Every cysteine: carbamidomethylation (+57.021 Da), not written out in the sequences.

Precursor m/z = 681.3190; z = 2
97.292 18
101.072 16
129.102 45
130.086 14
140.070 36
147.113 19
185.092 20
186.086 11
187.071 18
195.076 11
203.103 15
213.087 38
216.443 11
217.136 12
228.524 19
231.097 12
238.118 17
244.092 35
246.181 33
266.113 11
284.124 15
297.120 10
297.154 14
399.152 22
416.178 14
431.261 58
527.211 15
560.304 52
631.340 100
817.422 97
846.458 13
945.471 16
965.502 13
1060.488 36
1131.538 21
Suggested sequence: ETADQWAEGQVK (high)
Modified residues: none | Calculated monoisotopic mass: 1360.6259 Da | Mass error: -1.8 ppm | Protein match: GumN superfamily protein (CCNA_00732, A0A0H3C4G8) | Taxon: Caulobacter vibrioides | Observed mass: 1360.623 Da
Annotated peaks:
* 101.07 = immonium Q
* 129.10 = y1-H2O+
* 130.09 = y1-NH3+
* 147.11 = y1+
* 186.09 = internal GQ
* 187.07 = internal AD
* 203.10 = a2+
* 213.09 = b2-H2O+
* 231.10 = b2+
* 244.09 = internal DQ
* 246.18 = y2+
* 284.12 = b3-H2O+
* 399.15 = b4-H2O+
* 416.18 = internal TADQ
* 431.26 = y4+
* 527.21 = b5-H2O+
* 560.30 = y5+
* 631.34 = y6+
* 817.42 = y7+
* 945.47 = y8+
* 1131.54 = y10+

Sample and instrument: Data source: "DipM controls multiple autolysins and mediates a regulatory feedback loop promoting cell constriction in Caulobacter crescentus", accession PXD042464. The sample under study is from Caulobacter vibrioides. Sample conditions: strain: NA1000 derivative; material: cells; extract: anti-FLAG co-immunoprecipitation after formaldehyde crosslinking. Digest: trypsin. Spectra were recorded on Q Exactive Plus using HCD fragmentation.